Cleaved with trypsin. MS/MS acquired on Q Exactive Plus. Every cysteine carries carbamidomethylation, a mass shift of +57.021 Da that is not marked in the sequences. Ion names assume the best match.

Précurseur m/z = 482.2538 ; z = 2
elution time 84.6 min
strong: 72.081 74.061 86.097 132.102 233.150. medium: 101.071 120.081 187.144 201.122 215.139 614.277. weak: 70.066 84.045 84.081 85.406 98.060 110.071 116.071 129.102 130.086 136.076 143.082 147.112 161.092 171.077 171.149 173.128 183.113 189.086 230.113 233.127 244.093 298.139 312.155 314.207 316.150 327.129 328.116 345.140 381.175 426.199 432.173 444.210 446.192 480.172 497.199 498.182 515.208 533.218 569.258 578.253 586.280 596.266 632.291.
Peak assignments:
132.102,y1 +L
233.150,y2 +T
189.086,b2 +ST
432.173,b4 +QD
533.218,b5 +T
632.291,b6 +V
215.139,y2-H2O
314.207,y3-H2O
171.077,b2-H2O
515.208,b5-H2O
614.277,b6-H2O
161.092,a2
173.128,int TV-CO
183.113,int TV-H2O
201.122,int TV
230.113,int TQ
244.093,int QD
298.139,int DTV-H2O
316.150,int DTV
327.129,int TQD-H2O
345.140,int TQD
444.210,int QDTV
72.081,imm V
74.061,imm T
84.045,imm Q-NH3
86.097,imm L/I
101.071,imm Q
Potential peptides:
1) STQDTVVTL, high
Modifications: none | Formula: C40H70N10O17 | Calculated mass: 962.4920 Da | Mass error: +1.0 ppm | Intensity explained: 79% | Cleavages seen: 6 of 8 | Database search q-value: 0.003 | Cleavage: one end was not made by the enzyme